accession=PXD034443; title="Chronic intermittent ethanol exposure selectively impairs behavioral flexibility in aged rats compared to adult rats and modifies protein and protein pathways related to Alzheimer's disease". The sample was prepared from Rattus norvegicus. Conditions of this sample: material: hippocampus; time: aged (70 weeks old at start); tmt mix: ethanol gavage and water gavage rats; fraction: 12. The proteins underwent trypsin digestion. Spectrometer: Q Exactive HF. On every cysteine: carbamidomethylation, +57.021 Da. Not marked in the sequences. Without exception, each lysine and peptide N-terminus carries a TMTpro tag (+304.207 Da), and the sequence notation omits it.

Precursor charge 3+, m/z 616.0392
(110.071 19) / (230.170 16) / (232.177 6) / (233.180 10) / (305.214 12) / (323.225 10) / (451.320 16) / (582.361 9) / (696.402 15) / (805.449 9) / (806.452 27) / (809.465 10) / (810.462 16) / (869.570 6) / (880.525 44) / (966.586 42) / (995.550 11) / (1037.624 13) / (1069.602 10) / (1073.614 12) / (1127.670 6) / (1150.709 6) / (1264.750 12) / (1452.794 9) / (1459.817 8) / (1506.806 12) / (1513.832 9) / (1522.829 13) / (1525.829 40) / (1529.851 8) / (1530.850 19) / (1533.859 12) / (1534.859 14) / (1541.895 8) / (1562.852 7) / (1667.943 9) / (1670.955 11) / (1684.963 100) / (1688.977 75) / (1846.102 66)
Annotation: 305.214: tag ion; 451.320: y(1); 582.361: y(2); 696.402: y(3); 880.525: y(5); 966.586: b(4); 995.550: y(6); 1037.624: b(5); 1150.709: b(6); 1264.750: b(7); 1846.102: parent
Peptide: GGKN(+0.98)AINMK, 0.99
Modified residues: deamidation on N4
Formula: C62[13C]21H143N15[15N]6O22S
Calculated mass: 1845.0964 Da
Matched intensity: 33%
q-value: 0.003
Source protein: Synaptotagmin-1 (Syt1, P21707)
Taxon: Rattus norvegicus